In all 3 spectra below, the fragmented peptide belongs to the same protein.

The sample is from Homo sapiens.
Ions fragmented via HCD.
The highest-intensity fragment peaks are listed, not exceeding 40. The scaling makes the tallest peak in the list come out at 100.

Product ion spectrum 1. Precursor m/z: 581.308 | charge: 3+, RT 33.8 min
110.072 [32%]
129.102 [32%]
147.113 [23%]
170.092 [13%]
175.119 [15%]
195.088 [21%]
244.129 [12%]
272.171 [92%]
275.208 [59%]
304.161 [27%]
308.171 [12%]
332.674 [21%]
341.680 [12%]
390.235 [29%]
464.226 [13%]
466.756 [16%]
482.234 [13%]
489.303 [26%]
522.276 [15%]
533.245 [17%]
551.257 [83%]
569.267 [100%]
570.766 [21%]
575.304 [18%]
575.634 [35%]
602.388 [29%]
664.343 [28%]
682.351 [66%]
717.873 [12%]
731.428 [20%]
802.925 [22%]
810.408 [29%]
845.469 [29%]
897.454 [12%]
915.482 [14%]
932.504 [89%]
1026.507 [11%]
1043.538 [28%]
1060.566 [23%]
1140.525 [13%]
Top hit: HGLSSSLQSNELVDKK, very high, 99%
Labelled peaks: 110.072 imm(H), 129.102 y1-18, 147.113 y1, 195.088 b2, 244.129 int. DK, 275.208 y2, 308.171 b3, 332.674 b7-18(2+), 341.680 b7(2+), 390.235 y3, 464.226 b5-18, 466.756 y8(2+), 482.234 b5, 489.303 y4, 522.276 y9-17(2+), 551.257 b6-18, 569.267 b6, 570.766 b11(2+), 575.304 precursor-18(3+), 575.634 precursor-17(3+), 602.388 y5, 664.343 b7-18, 682.351 b7, 717.873 y13(2+), 731.428 y6, 802.925 y15(2+), 810.408 b8, 845.469 y7, 915.482 y8-17, 932.504 y8, 1043.538 y9-17, 1060.566 y9, 1140.525 b11

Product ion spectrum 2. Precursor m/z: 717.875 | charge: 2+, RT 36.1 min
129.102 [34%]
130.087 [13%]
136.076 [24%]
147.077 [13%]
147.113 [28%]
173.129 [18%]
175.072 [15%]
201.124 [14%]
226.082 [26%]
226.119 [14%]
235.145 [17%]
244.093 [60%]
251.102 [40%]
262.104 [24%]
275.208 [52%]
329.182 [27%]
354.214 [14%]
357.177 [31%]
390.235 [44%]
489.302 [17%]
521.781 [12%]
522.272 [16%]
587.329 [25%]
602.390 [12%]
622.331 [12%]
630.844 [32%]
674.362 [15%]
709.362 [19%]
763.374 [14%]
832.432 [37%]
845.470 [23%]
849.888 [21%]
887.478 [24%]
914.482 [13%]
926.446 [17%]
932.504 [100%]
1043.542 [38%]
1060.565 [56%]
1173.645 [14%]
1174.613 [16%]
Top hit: SSSLQSNELVDKK, very high, 99%
Labelled peaks: 129.102 y1-18, 130.087 y1-17, 147.077 a2, 147.113 y1, 173.129 int. SL-28, 175.072 b2, 201.124 int. SL, 244.093 b3-18, 262.104 b3, 275.208 y2, 329.182 int. SLQ, 357.177 b4-18, 390.235 y3, 489.302 y4, 521.781 y9-18(2+), 522.272 y9-17(2+), 587.329 y10(2+), 602.390 y5, 622.331 y11-17(2+), 630.844 y11(2+), 674.362 y12(2+), 709.362 precursor-17(2+), 845.470 y7, 932.504 y8, 1043.542 y9-17, 1060.565 y9, 1173.645 y10

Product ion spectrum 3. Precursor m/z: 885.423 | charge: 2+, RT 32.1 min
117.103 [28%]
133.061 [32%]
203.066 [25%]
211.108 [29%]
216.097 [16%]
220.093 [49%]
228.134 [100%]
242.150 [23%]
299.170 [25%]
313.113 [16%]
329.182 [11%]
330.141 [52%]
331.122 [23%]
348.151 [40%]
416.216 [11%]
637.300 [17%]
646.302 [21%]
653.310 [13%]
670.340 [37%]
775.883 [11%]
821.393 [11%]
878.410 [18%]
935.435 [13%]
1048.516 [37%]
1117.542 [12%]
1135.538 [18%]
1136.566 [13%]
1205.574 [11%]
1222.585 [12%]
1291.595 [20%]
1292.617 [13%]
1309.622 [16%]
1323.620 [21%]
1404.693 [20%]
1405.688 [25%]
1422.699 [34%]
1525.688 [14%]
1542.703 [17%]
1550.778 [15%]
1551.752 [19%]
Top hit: VQAQENAHGLSSSLQSN, very high, 99%
Labelled peaks: 133.061 y1, 203.066 y2-17, 211.108 b2-17, 216.097 int. QS, 220.093 y2, 228.134 b2, 242.150 int. LQ, 299.170 b3, 329.182 int. SLQ, 330.141 y3-18, 331.122 y3-17, 348.151 y3, 416.216 int. SSLQ, 646.302 b13-18(2+), 775.883 b15(2+), 878.410 b8, 935.435 b9, 1048.516 b10, 1117.542 b11-18, 1135.538 b11, 1222.585 b12, 1291.595 b13-18, 1309.622 b13, 1404.693 b14-18, 1405.688 b14-18+i, 1422.699 b14, 1525.688 y15-17, 1542.703 y15

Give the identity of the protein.
Zinc finger CCHC domain-containing protein 7 (ZCCHC7, Q8N3Z6).

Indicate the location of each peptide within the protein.
VQAQENAHGLSSSLQSN (110-126), HGLSSSLQSNELVDKK (117-132), SSSLQSNELVDKK (120-132).

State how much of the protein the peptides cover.
That is 23 of 543 residues, so 4%.